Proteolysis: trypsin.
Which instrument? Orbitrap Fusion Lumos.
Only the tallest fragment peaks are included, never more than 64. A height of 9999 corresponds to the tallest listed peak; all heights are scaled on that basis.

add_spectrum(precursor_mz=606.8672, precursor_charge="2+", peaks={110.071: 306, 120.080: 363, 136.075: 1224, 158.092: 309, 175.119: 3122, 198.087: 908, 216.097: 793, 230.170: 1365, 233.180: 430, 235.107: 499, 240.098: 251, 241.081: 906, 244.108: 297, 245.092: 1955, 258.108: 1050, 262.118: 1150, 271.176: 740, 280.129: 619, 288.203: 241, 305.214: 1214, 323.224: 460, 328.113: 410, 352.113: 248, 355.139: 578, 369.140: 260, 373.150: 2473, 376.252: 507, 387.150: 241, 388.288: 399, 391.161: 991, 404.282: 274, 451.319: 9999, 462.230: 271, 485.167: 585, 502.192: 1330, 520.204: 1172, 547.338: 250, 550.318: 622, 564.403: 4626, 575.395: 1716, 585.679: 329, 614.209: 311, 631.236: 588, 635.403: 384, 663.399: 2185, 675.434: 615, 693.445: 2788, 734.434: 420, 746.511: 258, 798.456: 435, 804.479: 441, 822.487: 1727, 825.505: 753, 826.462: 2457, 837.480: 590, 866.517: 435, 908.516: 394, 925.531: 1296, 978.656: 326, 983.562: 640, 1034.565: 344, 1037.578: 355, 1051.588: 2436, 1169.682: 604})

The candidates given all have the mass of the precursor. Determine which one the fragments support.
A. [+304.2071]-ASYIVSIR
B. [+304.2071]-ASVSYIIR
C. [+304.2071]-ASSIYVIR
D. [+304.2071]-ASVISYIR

C
Looking at matched b and y ions, we get 5 for A, 5 for B, 8 for C and 6 for D.

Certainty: 0.98
Identified fragments: 136.075 (immonium Y), 158.092 (y(1)-17), 175.119 (y(1)), 271.176 (y(2)-17), 288.203 (y(2)), 305.214 (cleaved tag), 376.252 (b(1)), 550.318 (b(3)), 635.403 (a(4)), 663.399 (b(4)), 826.462 (b(5)), 837.480 (y(7)), 925.531 (b(6))